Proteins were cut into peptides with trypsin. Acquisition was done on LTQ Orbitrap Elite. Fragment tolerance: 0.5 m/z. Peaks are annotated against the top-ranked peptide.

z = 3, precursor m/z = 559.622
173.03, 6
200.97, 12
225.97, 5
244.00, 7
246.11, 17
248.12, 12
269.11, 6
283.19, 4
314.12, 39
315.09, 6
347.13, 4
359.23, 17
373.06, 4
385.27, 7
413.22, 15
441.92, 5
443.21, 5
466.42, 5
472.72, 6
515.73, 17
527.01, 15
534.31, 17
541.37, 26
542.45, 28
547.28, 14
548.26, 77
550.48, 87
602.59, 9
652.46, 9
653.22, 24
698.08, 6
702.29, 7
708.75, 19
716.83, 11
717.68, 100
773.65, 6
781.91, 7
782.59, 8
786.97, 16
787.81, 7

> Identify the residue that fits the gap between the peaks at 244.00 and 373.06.
The separation is 129.06, consistent with glutamate (E) at residue mass 129.04.

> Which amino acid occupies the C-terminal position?
That is lysine (K).

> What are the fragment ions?
283.19 → y2 +K(+4)K(+4)
541.37 → y4 +EE
602.59 → y9++
717.68 → y11++ +ET
781.91 → y12++ +E
244.00 → b2 +NE
373.06 → b3 +E
698.08 → b11++
652.46 → y5-H2O
653.22 → y10++ or y5-NH3

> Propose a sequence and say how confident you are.
NEETLR(+6)EEEEEK(+4)K(+4)
Conf.: firm, 99%

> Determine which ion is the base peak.
Assignment for m/z 717.68: y11++, i.e. the last 11 residues (ETLREEEEEKK), charge 2+.

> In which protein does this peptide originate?
Small ribosomal subunit protein mS25 (MRPS25, P82663), residues 109 to 121.

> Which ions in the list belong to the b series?
b2, b3 and b11.

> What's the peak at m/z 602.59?
m/z 602.59 = y9++; the last 9 residues (LREEEEEKK), charge 2+.